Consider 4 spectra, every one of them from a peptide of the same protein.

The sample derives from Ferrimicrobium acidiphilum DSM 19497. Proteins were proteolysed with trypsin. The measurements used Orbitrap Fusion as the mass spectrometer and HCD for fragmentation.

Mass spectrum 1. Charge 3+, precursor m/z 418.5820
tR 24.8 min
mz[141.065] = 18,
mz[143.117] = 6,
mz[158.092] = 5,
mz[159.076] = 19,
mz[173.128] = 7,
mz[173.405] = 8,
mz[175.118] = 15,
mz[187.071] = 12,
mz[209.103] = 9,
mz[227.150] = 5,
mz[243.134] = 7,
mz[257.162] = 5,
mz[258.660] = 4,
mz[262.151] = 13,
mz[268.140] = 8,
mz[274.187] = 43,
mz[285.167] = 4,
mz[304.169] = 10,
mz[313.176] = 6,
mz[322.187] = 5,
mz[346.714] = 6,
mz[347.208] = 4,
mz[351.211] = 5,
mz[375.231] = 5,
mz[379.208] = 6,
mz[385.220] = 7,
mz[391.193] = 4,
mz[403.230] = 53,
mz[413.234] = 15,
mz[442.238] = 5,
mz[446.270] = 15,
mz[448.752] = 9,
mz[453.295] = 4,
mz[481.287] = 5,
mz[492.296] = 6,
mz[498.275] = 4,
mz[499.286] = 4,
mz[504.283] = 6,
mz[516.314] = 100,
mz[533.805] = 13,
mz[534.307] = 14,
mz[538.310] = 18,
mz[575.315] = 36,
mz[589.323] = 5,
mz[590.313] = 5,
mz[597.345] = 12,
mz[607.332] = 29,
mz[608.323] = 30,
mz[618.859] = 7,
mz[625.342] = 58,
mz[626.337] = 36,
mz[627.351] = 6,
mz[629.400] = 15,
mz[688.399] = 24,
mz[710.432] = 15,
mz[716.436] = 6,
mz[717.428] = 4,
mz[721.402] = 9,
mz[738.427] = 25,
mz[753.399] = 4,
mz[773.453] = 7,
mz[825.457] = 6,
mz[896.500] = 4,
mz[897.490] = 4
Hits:
1) QRPVGSILEVR (confidence 99%)
Interpreted peaks:
  158.092 y1-NH3
  175.118 y1
  243.134 int. LE
  257.162 y2-NH3
  258.660 y4²⁺
  268.140 b2-NH3
  274.187 y2
  285.167 b2
  304.169 b6-H2O²⁺
  313.176 b6²⁺
  385.220 y3-H2O
  403.230 y3
  453.295 a4
  481.287 b4
  499.286 y4-NH3
  516.314 y4
  538.310 b5
  597.345 a6
  607.332 b6-H2O
  625.342 b6
  629.400 y5
  710.432 a7
  716.436 y6
  721.402 b7-NH3
  738.427 b7
  773.453 y7
Likely interfering peptide: GEGIAHIALESR, charge 3, m/z 418.23; its peaks: b2 187.071, y2 262.151, y3 391.193, y5 575.315, y6 688.399, y7 825.457, y8 896.500

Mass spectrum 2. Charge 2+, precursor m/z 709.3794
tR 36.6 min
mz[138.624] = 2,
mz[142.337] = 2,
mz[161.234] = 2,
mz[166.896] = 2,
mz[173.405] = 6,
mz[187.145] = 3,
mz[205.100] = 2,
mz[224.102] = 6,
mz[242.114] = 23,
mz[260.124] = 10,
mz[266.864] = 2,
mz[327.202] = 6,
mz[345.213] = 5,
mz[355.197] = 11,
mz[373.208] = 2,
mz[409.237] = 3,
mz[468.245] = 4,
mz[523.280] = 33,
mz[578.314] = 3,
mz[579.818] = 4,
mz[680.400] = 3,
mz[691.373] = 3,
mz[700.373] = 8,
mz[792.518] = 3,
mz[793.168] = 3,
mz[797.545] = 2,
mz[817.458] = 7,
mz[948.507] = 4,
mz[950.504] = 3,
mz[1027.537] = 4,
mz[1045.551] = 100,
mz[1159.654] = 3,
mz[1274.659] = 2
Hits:
1) GTTIPMHLVFSSK (confidence 99%)
Interpreted peaks:
  242.114 b3-H2O
  260.124 b3
  345.213 a4
  355.197 b4-H2O
  373.208 b4
  409.237 y7²⁺
  468.245 y4
  523.280 y9²⁺
  578.314 int. PMHLV
  579.818 y10²⁺
  680.400 y6
  700.373 precursor-H2O²⁺
  817.458 y7
  948.507 y8
  950.504 b9
  1027.537 y9-H2O
  1045.551 y9

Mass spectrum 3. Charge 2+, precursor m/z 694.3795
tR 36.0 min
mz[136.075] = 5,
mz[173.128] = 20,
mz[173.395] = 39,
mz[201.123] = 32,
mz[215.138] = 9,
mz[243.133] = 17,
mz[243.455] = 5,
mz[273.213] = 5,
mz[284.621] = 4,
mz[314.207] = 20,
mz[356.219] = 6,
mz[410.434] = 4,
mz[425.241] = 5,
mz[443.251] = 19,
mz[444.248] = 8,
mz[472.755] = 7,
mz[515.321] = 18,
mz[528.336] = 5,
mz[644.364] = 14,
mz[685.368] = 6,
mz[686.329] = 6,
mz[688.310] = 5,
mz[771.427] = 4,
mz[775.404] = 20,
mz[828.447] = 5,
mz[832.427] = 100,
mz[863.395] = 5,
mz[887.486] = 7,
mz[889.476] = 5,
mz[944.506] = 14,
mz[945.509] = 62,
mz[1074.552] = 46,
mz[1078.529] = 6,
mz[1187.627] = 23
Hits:
1) SLLELGMEPTGIK (confidence 99%)
Interpreted peaks:
  173.128 a2
  201.123 b2
  215.138 int. LE-CO
  243.133 int. LE
  314.207 b3
  356.219 int. LLE
  425.241 b4-H2O
  443.251 b4
  515.321 y5
  644.364 y6
  685.368 precursor-H2O²⁺
  775.404 y7
  832.427 y8
  945.509 y9
  1074.552 y10
  1187.627 y11

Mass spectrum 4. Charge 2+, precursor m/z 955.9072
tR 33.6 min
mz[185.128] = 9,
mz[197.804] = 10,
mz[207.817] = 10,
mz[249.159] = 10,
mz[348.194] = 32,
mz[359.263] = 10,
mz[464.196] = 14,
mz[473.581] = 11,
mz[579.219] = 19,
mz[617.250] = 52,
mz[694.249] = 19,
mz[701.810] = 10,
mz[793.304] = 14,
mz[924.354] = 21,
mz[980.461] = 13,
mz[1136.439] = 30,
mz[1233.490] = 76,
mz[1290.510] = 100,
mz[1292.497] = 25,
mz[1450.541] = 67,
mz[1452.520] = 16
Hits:
1) LAYLC[+57.0215]GPPDMVDDC[+57.0215]ER (confidence 99%)
Interpreted peaks:
  185.128 b2
  348.194 b3
  464.196 y3
  579.219 y4
  617.250 y10²⁺
  694.249 y5
  924.354 y7
  1136.439 y9
  1233.490 y10
  1290.510 y11
  1450.541 y12

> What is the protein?
1,2-phenylacetyl-CoA epoxidase, subunit E (paaE, A0A0D8FXB6).

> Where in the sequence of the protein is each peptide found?
QRPVGSILEVR (104-114), GTTIPMHLVFSSK (153-165), LAYLCGPPDMVDDCER (223-238), SLLELGMEPTGIK (239-251).

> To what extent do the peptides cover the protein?
That is 53 of 256 residues, so 21%.